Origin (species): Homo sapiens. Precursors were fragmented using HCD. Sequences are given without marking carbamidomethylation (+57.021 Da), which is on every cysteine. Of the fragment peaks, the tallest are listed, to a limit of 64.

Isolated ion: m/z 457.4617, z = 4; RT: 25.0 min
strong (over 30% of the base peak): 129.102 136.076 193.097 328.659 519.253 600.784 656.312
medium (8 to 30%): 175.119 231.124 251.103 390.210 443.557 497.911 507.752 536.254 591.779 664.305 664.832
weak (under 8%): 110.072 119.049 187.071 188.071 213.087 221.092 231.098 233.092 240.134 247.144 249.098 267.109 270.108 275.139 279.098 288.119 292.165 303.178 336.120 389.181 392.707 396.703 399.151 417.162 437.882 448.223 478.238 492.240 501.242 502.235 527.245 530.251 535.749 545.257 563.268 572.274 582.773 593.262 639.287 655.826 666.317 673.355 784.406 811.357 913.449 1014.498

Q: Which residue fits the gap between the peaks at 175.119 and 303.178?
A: A residue mass of 128.059, that of glutamine (Q), matches the observed gap of 128.059.

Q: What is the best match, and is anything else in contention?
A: GYDYKGETEKHESQR, probability 0.99

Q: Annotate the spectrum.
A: 175.119 y(1)+, 303.178 y(2)+, 390.210 y(3)+, 519.253 y(4)+, 656.312 y(5)+, 328.659 y(5)++, 784.406 y(6)+, 392.707 y(6)++, 913.449 y(7)+, 1014.498 y(8)+, 507.752 y(8)++, 572.274 y(9)++, 600.784 y(10)++, 664.832 y(11)++, 443.557 y(11)+++, 497.911 y(12)+++, 536.254 y(13)+++, 221.092 b(2)+, 336.120 b(3)+, 501.242 y(4)-H2O+, 639.287 y(5)-NH3+, 448.223 y(7)-H2O++, 563.268 y(9)-H2O++, 591.779 y(10)-H2O++, 655.826 y(11)-H2O++, 193.097 a(2)+, 187.071 internal-GE, 213.087 internal-ET-H2O, 231.098 internal-ET, 249.098 internal-HE-H2O, 251.103 internal-YD-CO, 267.109 internal-HE, 270.108 internal-GET-H2O, 279.098 internal-YD, 288.119 internal-GET, 292.165 internal-YK, 417.162 internal-GETE, 110.072 imm(H), 136.076 imm(Y)

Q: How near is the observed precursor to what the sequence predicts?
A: -3.0 ppm, based on a calculated m/z of 457.4631.

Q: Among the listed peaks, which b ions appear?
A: b2 and b3.

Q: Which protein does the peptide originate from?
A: Hematopoietic lineage cell-specific protein (HCLS1, P14317), residues 174 to 188.